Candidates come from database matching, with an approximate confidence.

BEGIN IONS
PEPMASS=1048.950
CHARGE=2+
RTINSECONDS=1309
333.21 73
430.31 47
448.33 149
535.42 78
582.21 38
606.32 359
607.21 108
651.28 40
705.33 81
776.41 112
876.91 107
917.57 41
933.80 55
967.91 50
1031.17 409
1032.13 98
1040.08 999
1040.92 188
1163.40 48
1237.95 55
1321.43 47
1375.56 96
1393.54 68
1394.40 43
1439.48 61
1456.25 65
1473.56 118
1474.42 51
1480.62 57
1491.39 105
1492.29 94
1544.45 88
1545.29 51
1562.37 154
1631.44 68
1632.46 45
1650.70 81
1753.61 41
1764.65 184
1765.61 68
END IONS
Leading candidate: TGADNGTSTENSGEAVASN(deam)GEK - high, 90%
Formula: C80H129N25O41; Calculated monoisotopic mass: 2095.8778 Da; Matched intensity: 73%; Bonds covered: 10 of 21; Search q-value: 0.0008; Protein match: Multiple sugar transport system substrate-binding protein (SAMN02745229_02958, A0A1M6AGV5); Neutral mass: 2095.885 Da
Fragment matches: y3 (333.21), y4 (448.33), y5 (535.42), y6 (606.32), y7 (705.33), y8 (776.41), y12 (1163.40), y12^2+ (582.21), y14 (1393.54), y15 (1480.62), y18^2+ (876.91), b14 (1321.43), b16 (1491.39), b17 (1562.37), b19 (1764.65), y4-18 (430.31), b10-17 (917.57), b16-18 (1473.56), b17-18 (1544.45), b15-17 or y14-18 (1375.56), prec-18^2+ (1040.08), y6 isotope (607.21), y14 isotope (1394.40), b16-18 isotope (1474.42), b16 isotope (1492.29), b17-18 isotope (1545.29), b19 isotope (1765.61)

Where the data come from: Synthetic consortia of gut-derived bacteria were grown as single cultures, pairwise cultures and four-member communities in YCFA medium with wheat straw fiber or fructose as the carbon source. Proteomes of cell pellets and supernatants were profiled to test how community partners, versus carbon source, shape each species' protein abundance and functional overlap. Sample conditions: medium: YCFA medium. Protease: trypsin. The fragments were produced by CID. Fragment tolerance: 0.5 m/z.